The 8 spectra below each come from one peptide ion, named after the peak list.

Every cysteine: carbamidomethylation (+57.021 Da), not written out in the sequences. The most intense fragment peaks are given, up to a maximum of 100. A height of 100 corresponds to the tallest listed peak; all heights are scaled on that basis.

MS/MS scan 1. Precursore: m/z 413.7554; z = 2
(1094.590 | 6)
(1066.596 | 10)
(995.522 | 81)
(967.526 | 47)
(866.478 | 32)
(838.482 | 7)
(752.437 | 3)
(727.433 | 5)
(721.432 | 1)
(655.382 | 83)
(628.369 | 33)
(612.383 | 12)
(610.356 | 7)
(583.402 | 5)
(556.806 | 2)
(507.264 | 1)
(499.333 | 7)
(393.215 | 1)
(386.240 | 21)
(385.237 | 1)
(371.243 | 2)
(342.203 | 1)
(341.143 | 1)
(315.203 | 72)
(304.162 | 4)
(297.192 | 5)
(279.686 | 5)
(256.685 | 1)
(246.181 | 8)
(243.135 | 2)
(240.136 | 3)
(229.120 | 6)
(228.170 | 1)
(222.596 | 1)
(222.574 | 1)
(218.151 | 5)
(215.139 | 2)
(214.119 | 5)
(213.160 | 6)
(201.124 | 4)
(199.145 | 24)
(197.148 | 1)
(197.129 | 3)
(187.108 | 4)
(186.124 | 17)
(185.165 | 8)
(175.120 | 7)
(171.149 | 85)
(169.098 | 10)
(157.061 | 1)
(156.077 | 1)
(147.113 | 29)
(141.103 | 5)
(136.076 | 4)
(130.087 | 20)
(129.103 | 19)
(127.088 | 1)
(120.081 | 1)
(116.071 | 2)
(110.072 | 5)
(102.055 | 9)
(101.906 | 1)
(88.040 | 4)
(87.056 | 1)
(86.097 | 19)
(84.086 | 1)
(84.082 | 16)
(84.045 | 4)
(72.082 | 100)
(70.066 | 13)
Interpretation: VVEIAPAK
Match probability: 99%
Next best: none
Chemical formula: C38H67N9O11
Explained intensity: 57%
Ion assignments: 147.113 is y1; 218.151 is y2; 315.203 is y3; 386.240 is y4; 628.369 is y6; 727.433 is y7; 199.145 is b2; 129.103 is y1-H2O; 130.087 is y1-NH3; 201.124 is y2-NH3; 297.192 is y3-H2O; 610.356 is y6-H2O; 171.149 is a2; 141.103 is int. AP-CO; 169.098 is int. AP; 215.139 is int. EI-CO; 229.120 is int. VE; 240.136 is int. APA; 243.135 is int. EI; 342.203 is int. VEI; 70.066 is P immonium; 72.082 is V immonium; 84.045 is E-H2O immonium; 84.082 is K-NH3 immonium; 86.097 is L/I immonium; 102.055 is E immonium

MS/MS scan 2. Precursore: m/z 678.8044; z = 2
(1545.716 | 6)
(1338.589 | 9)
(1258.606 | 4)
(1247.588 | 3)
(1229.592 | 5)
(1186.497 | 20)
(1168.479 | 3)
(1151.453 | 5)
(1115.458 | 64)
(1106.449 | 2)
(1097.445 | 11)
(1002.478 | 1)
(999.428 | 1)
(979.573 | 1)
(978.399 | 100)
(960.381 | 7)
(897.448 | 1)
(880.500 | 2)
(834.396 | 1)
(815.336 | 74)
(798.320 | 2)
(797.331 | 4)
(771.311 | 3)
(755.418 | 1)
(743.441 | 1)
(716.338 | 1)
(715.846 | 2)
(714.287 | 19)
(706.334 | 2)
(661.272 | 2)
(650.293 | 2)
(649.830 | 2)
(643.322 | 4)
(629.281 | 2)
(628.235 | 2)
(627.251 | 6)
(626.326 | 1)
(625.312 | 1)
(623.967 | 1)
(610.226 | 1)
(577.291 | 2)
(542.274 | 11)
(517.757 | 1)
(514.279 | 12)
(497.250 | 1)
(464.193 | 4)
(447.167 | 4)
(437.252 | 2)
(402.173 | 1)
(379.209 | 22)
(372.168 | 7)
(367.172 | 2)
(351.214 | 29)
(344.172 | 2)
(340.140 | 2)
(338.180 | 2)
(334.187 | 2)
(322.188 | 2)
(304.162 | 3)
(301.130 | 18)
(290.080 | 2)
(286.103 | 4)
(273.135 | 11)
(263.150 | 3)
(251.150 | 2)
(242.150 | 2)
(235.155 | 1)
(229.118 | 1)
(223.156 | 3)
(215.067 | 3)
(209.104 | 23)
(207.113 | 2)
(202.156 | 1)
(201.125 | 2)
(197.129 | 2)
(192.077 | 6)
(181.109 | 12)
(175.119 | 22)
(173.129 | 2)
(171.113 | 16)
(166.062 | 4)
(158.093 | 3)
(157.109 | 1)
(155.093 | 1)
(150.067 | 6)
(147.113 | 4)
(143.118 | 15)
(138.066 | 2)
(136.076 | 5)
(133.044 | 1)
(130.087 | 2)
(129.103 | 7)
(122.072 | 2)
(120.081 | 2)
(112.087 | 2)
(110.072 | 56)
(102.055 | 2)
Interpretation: GLAHYTSYCER
Match probability: 99%
Next best: none
Chemical formula: C58H85N17O19S
Explained intensity: 81%
Ion assignments: 175.119 is y1; 304.162 is y2; 464.193 is y3; 627.251 is y4; 714.287 is y5; 815.336 is y6; 978.399 is y7; 1115.458 is y8; 1186.497 is y9; 650.293 is y10++; 171.113 is b2; 242.150 is b3; 379.209 is b4; 542.274 is b5; 643.322 is b6; 157.109 is y1-H2O; 158.093 is y1-NH3; 447.167 is y3-NH3; 610.226 is y4-NH3; 797.331 is y6-H2O; 960.381 is y7-H2O; 1097.445 is y8-H2O; 1168.479 is y9-H2O; 625.312 is b6-H2O; 143.118 is a2; 351.214 is a4; 514.279 is a5; 181.109 is int. AH-CO; 209.104 is int. AH; 273.135 is int. HY-CO; 290.080 is int. CE; 301.130 is int. HY; 322.188 is int. LAH; 372.168 is int. AHY; 102.055 is E immonium; 110.072 is H immonium; 112.087 is R-NH3 immonium; 133.044 is C(cam) immonium; 136.076 is Y immonium

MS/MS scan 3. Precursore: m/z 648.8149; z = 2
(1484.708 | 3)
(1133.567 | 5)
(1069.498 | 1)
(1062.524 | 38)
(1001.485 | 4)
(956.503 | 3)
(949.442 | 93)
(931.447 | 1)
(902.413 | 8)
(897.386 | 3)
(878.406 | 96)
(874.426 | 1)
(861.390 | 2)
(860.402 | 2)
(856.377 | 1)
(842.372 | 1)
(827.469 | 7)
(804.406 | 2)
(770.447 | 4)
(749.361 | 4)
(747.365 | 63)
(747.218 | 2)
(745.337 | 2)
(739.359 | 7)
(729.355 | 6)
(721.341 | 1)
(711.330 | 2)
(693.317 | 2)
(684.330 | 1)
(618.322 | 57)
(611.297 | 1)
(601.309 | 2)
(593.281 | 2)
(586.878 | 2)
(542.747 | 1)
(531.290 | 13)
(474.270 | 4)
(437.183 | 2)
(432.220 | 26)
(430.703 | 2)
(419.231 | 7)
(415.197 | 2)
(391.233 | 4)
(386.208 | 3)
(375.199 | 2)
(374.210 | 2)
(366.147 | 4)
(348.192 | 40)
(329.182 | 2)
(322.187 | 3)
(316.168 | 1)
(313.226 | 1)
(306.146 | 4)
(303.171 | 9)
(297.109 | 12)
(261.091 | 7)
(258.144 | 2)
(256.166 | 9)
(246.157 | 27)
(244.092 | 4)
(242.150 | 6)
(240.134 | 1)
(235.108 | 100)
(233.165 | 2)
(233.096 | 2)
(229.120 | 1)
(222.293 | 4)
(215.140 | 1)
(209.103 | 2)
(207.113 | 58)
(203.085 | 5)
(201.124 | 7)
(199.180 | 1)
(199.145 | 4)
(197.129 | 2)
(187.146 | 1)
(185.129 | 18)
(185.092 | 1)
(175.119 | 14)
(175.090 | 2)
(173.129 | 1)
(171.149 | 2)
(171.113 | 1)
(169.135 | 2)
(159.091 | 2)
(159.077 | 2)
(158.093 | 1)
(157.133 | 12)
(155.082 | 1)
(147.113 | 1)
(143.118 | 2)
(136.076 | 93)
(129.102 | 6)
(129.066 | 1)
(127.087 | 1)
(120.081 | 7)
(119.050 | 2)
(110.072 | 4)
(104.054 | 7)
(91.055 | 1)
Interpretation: YALAMESVGEAR
Match probability: 99%
Next best: none
Chemical formula: C55H89N15O19S
Explained intensity: 81%
Ion assignments: 175.119 is y1; 246.157 is y2; 375.199 is y3; 432.220 is y4; 531.290 is y5; 618.322 is y6; 747.365 is y7; 878.406 is y8; 949.442 is y9; 1062.524 is y10; 1133.567 is y11; 235.108 is b2; 348.192 is b3; 419.231 is b4; 158.093 is y1-NH3; 415.197 is y4-NH3; 729.355 is y7-H2O; 860.402 is y8-H2O; 430.703 is y8-H2O++; 207.113 is a2; 391.233 is a4; 157.133 is int. AL-CO; 175.090 is int. AM-CO; 185.129 is int. AL; 203.085 is int. AM; 233.096 is int. ME-CO; 256.166 is int. ALA; 261.091 is int. ME; 316.168 is int. LAM; 104.054 is M immonium; 136.076 is Y immonium

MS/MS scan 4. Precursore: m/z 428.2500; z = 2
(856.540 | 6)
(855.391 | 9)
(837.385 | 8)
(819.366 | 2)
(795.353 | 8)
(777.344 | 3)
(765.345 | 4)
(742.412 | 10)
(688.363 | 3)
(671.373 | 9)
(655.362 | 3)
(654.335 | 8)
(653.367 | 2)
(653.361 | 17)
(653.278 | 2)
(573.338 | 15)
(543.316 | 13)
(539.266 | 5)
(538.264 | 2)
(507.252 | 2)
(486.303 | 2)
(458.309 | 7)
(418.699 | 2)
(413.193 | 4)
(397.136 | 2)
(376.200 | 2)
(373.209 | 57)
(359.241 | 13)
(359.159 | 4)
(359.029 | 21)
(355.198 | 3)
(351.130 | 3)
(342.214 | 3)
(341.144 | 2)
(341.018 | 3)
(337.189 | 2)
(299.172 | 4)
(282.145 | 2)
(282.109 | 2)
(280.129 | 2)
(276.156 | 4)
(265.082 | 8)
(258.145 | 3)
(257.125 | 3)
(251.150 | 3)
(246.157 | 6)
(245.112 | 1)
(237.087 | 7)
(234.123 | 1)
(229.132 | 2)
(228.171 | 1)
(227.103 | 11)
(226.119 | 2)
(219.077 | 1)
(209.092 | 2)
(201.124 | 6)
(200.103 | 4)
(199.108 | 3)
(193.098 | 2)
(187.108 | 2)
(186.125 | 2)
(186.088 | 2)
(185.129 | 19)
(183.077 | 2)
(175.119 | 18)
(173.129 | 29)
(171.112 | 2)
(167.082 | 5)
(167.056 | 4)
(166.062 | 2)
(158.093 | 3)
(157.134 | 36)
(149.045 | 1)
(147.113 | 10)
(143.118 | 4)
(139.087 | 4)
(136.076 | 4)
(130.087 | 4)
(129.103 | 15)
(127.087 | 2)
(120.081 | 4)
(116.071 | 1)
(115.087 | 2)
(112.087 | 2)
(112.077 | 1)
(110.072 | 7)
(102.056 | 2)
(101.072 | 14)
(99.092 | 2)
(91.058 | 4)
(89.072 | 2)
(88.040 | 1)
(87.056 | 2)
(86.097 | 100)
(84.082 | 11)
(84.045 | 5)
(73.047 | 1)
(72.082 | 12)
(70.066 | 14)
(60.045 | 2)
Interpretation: LAQGLPEK
Match probability: 99%
Next best: none
Chemical formula: C38H66N10O12
Explained intensity: 55%
Ion assignments: 147.113 is y1; 276.156 is y2; 373.209 is y3; 543.316 is y5; 671.373 is y6; 742.412 is y7; 185.129 is b2; 129.103 is y1-H2O; 130.087 is y1-NH3; 258.145 is y2-H2O; 355.198 is y3-H2O; 653.361 is y6-H2O; 157.134 is a2; 143.118 is int. GL-CO; 158.093 is int. QG-CO; 171.112 is int. GL; 186.088 is int. QG; 199.108 is int. PE-CO; 200.103 is int. AQ; 209.092 is int. PE-H2O; 227.103 is int. PE; 257.125 is int. AQG; 299.172 is int. QGL; 70.066 is P immonium; 84.045 is E-H2O immonium; 84.082 is K-NH3 immonium; 86.097 is L/I immonium; 101.072 is Q immonium; 102.056 is E immonium

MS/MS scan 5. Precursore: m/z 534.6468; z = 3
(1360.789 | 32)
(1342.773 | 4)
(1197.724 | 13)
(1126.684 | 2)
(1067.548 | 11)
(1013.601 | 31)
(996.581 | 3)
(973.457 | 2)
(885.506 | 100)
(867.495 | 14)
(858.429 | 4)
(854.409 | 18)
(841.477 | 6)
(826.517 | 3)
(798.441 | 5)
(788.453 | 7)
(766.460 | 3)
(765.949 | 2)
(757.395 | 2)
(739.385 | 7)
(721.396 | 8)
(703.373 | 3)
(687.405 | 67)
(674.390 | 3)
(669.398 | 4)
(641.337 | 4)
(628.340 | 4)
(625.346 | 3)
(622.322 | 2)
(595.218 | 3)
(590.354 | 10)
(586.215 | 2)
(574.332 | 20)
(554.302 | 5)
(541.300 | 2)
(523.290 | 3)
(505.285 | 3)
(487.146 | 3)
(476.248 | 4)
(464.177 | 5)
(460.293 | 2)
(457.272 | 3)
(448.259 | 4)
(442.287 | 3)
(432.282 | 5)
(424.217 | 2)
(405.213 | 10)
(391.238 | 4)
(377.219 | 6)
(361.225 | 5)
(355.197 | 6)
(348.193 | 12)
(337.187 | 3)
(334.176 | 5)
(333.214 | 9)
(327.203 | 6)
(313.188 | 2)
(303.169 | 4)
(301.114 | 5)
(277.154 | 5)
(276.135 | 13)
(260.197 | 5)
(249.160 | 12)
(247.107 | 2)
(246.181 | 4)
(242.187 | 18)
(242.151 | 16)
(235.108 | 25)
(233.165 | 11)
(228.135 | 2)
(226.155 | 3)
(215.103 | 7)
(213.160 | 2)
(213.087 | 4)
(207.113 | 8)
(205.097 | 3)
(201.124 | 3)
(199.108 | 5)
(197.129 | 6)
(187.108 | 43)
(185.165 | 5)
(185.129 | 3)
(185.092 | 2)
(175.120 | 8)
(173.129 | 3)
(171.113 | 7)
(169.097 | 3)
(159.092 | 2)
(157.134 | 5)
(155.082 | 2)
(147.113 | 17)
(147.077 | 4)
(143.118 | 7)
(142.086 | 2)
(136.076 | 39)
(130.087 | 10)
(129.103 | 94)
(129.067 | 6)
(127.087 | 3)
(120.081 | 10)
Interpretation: AGLYALKPTPGTVSVK
Match probability: 99%
Next best: none
Chemical formula: C74H124N18O21
Explained intensity: 73%
Ion assignments: 147.113 is y1; 246.181 is y2; 333.214 is y3; 432.282 is y4; 590.354 is y6; 687.405 is y7; 788.453 is y8; 885.506 is y9; 1013.601 is y10; 1126.684 is y11; 1197.724 is y12; 1360.789 is y13; 765.949 is y15++; 129.067 is b2; 242.151 is b3; 405.213 is b4; 476.248 is b5; 129.103 is y1-H2O; 130.087 is y1-NH3; 669.398 is y7-H2O; 867.495 is y9-H2O; 996.581 is y10-NH3; 1342.773 is y13-H2O; 377.219 is a4; 448.259 is a5; 127.087 is int. PG-CO; 143.118 is int. GL-CO; 155.082 is int. PG; 157.134 is int. AL-CO; 169.097 is int. VS-H2O; 171.113 is int. GL; 173.129 is int. TV-CO; 185.129 is int. AL; 187.108 is int. VS; 199.108 is int. PT; 201.124 is int. TV; 207.113 is int. YA-CO; 226.155 is int. KP; 235.108 is int. YA; 242.187 is int. LK; 249.160 is int. LY-CO; 277.154 is int. LY; 327.203 is int. KPT; 334.176 is int. GLY; 348.193 is int. LYA; 355.197 is int. PGTV; 541.300 is int. PGTVSV; 136.076 is Y immonium

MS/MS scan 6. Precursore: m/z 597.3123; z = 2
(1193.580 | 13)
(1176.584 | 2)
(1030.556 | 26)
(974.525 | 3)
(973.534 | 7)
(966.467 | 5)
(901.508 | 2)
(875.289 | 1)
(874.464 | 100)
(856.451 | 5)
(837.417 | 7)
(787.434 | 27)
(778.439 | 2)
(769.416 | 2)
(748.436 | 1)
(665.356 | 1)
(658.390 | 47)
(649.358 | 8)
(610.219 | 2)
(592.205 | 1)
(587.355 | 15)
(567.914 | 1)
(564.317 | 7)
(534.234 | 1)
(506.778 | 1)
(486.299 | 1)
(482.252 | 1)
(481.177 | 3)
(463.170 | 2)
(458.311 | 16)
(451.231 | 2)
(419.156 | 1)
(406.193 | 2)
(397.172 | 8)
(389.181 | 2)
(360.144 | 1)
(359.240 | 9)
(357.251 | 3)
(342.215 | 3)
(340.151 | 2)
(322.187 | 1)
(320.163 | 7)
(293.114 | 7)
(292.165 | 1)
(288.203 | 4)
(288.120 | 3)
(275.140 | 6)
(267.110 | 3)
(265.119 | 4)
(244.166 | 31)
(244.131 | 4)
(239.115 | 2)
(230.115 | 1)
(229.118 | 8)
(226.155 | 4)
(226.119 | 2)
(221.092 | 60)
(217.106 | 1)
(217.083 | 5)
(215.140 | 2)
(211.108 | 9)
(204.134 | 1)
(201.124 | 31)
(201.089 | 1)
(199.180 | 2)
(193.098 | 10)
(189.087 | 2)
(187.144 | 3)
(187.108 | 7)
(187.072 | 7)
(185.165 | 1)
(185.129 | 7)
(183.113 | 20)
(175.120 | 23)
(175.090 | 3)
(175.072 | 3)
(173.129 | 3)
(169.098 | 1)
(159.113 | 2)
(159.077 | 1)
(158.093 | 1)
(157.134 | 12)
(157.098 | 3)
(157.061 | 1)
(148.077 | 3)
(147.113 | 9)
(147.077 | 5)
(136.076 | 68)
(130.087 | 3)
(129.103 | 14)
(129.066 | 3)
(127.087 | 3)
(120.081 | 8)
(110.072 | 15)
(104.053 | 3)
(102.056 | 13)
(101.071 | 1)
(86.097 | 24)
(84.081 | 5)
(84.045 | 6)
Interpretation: YGVSEAEVALR
Match probability: 99%
Next best: none
Chemical formula: C52H84N14O18
Explained intensity: 70%
Ion assignments: 175.120 is y1; 288.203 is y2; 359.240 is y3; 458.311 is y4; 587.355 is y5; 658.390 is y6; 787.434 is y7; 874.464 is y8; 973.534 is y9; 1030.556 is y10; 221.092 is b2; 320.163 is b3; 158.093 is y1-NH3; 342.215 is y3-NH3; 769.416 is y7-H2O; 856.451 is y8-H2O; 506.778 is y10-H2O++; 389.181 is b4-H2O; 193.098 is a2; 292.165 is a3; 129.103 is int. GV-CO; 157.098 is int. GV; 157.134 is int. AL-CO; 159.113 is int. VS-CO; 169.098 is int. VS-H2O; 185.129 is int. AL; 187.108 is int. VS; 189.087 is int. SE-CO; 201.089 is int. EA; 201.124 is int. EV-CO; 211.108 is int. EV-H2O; 217.083 is int. SE; 226.119 is int. GVS-H2O; 229.118 is int. EV; 244.131 is int. GVS; 288.120 is int. SEA; 84.045 is E-H2O immonium; 86.097 is L/I immonium; 102.056 is E immonium; 136.076 is Y immonium

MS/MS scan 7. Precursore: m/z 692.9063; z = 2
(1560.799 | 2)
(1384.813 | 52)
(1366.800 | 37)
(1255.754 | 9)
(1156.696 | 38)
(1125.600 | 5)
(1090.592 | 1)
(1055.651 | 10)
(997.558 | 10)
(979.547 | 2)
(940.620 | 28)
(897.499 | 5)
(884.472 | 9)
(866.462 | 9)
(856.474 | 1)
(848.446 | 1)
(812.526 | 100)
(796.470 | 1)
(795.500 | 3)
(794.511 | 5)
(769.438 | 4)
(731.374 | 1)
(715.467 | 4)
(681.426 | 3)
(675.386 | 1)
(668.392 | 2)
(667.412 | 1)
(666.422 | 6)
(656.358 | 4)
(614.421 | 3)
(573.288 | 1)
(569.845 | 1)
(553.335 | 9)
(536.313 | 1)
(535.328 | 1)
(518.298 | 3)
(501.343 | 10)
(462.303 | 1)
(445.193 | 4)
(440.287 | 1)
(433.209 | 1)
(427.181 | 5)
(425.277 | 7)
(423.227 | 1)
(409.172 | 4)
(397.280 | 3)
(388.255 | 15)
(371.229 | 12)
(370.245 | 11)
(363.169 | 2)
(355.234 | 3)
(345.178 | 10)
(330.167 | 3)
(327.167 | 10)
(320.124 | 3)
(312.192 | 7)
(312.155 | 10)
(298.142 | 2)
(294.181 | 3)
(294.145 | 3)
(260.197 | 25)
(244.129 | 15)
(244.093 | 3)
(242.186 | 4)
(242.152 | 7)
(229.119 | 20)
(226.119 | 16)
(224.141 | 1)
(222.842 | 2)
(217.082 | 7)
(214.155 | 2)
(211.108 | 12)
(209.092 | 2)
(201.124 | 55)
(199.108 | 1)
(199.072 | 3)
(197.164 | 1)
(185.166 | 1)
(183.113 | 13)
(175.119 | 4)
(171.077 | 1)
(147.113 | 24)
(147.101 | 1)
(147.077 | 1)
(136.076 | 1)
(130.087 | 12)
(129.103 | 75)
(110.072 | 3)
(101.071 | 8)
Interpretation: EVTDKPTLIQLK
Match probability: 99%
Next best: none
Chemical formula: C62H109N15O20
Explained intensity: 82%
Ion assignments: 147.113 is y1; 260.197 is y2; 388.255 is y3; 501.343 is y4; 614.421 is y5; 715.467 is y6; 812.526 is y7; 940.620 is y8; 1055.651 is y9; 1156.696 is y10; 1255.754 is y11; 229.119 is b2; 330.167 is b3; 445.193 is b4; 573.288 is b5; 884.472 is b8; 997.558 is b9; 129.103 is y1-H2O; 130.087 is y1-NH3; 242.186 is y2-H2O; 370.245 is y3-H2O; 371.229 is y3-NH3; 794.511 is y7-H2O; 795.500 is y7-NH3; 462.303 is y8-NH3++; 569.845 is y10-H2O++; 211.108 is b2-H2O; 312.155 is b3-H2O; 427.181 is b4-H2O; 866.462 is b8-H2O; 979.547 is b9-H2O; 201.124 is a2; 856.474 is a8; 1384.813 is precursor; 199.072 is int. TD-H2O; 199.108 is int. PT; 214.155 is int. IQ-CO; 217.082 is int. TD; 242.152 is int. IQ; 244.129 is int. DK; 294.181 is int. PTL-H2O; 312.192 is int. PTL; 327.167 is int. TDK-H2O; 345.178 is int. TDK; 355.234 is int. LIQ; 425.277 is int. PTLI; 440.287 is int. KPTL; 553.335 is int. PTLIQ; 666.422 is int. PTLIQL; 101.071 is Q immonium

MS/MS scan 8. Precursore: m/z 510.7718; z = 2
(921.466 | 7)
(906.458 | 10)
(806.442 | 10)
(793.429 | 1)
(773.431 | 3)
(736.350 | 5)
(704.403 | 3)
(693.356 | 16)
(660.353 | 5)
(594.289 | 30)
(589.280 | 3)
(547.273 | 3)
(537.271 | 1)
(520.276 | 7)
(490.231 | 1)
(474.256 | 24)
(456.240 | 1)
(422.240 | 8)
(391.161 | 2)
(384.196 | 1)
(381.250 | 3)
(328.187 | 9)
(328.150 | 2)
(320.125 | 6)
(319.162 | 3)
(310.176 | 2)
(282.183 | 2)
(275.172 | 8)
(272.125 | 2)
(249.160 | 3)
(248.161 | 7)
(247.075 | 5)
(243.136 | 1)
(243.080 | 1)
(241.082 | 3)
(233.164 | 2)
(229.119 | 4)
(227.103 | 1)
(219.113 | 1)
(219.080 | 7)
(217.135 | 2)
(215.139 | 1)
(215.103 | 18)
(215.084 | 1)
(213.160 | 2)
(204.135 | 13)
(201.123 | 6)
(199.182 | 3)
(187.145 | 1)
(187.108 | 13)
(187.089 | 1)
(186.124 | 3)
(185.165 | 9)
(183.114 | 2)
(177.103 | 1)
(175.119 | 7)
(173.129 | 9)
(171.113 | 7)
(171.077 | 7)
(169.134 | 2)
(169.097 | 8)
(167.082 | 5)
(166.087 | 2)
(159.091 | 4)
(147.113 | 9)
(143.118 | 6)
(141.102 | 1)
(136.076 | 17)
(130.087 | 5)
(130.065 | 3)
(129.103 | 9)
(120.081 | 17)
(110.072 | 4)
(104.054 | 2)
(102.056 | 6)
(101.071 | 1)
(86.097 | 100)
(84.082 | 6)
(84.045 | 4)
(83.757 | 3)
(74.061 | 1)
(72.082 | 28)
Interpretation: VDLVGDFAGK
Match probability: 99%
Next best: none
Chemical formula: C46H73N11O15
Explained intensity: 61%
Ion assignments: 147.113 is y1; 204.135 is y2; 275.172 is y3; 422.240 is y4; 537.271 is y5; 594.289 is y6; 693.356 is y7; 806.442 is y8; 921.466 is y9; 215.103 is b2; 328.187 is b3; 129.103 is y1-H2O; 130.087 is y1-NH3; 186.124 is y2-H2O; 310.176 is b3-H2O; 187.108 is a2; 185.165 is int. LV-CO; 201.123 is int. DL-CO; 213.160 is int. LV; 219.113 is int. FA; 229.119 is int. DL; 272.125 is int. VGD; 320.125 is int. GDF; 391.161 is int. GDFA; 72.082 is V immonium; 84.082 is K-NH3 immonium; 86.097 is L/I immonium; 120.081 is F immonium

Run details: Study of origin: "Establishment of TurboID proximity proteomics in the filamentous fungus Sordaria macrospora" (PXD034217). The origin of the sample is Sordaria macrospora. The study establishes TurboID-based proximity labeling (BioID) in the filamentous fungus Sordaria macrospora, using the STRIPAK complex interactor SCI1 as bait. Four biological replicates of a deletion strain complemented with SCI1-TurboID and four of a control strain expressing free TurboID were biotin-boosted, and biotinylated proteins were affinity-enriched and quantified label-free. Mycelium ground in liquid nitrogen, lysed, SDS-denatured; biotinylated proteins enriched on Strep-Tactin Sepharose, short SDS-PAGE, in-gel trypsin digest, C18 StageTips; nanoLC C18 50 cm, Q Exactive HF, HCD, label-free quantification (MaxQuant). Proteins were cut into peptides with trypsin. Spectra from Q Exactive HF. Fragment m/z values are singly charged equivalents where a charge could be assigned, and as recorded otherwise.